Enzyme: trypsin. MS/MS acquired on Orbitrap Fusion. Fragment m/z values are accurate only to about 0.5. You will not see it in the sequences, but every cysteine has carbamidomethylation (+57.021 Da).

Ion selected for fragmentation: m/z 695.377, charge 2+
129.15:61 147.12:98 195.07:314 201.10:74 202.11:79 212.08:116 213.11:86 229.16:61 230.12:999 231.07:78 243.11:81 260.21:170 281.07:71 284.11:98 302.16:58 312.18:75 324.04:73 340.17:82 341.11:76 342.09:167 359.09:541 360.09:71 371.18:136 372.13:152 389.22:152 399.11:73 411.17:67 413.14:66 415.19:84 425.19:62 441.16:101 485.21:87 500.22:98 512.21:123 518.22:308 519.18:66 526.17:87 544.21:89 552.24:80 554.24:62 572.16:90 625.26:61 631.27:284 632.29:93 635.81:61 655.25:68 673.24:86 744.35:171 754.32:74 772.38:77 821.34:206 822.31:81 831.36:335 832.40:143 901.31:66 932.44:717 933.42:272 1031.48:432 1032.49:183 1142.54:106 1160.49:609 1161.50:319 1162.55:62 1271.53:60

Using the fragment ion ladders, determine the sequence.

Converting the precursor at m/z 695.377 (2+) to neutral mass gives 1388.739 Da.

y ions in order from the C-terminus, measured from water plus a proton (19.018):
y1 147.12: +128.10 = K/Q
y2 260.21: +113.09 = L/I
y3 389.22: +129.01 = E
y4 518.22: +129.00 = E
y5 631.27: +113.05 = L/I
y6 744.35: +113.08 = L/I
y7 831.36: +87.01 = S
y8 932.44: +101.08 = T
y9 1031.48: +99.04 = V
y10 1160.49: +129.01 = E
Subtract the last y ion from the whole peptide (MH+): 229.26 = a gap (could be D + N, or K/Q + T, in either order)

b ions read from the N-terminal end; the starting point is a proton (1.007):
b2 230.12: +229.11 = a gap (could be D + N, or K/Q + T, in either order)
b3 359.09: +128.97 = E

Partial sequence: [gap 229.11]EVTSLLEEL(K/Q). Any L could be I.

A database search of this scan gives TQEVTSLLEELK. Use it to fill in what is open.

229.11 = TQ (calculated 229.106)
Calculated mass 1388.740 Da; observed 1388.739 Da.

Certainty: secure, 99%
Annotation: 230.12 [b2] | 932.44 [y8] | 1160.49 [y10] | 359.09 [b3] | 1031.48 [y9] | 831.36 [y7] | 1161.50 [y10+i] | 518.22 [y4] | 631.27 [y5] | 933.42 [y8+i] | 1032.49 [y9+i] | 744.35 [y6] | 260.21 [y2] | 342.09 [b3-17] | 389.22 [y3] | 372.13 [y3-17] | 832.40 [y7+i] | 371.18 [y3-18] | 212.08 [b2-18] | 1142.54 [y10-18] | 441.16 [b4-17] | 147.12 [y1] | 500.22 [y4-18] | 632.29 [y5+i] | 243.11 [y2-17] | 202.11 [a2] | 360.09 [b3+i] | 519.18 [y4+i] | 129.15 [y1-18] | 635.81 [y11-18^2] | 1271.53 [y11-17]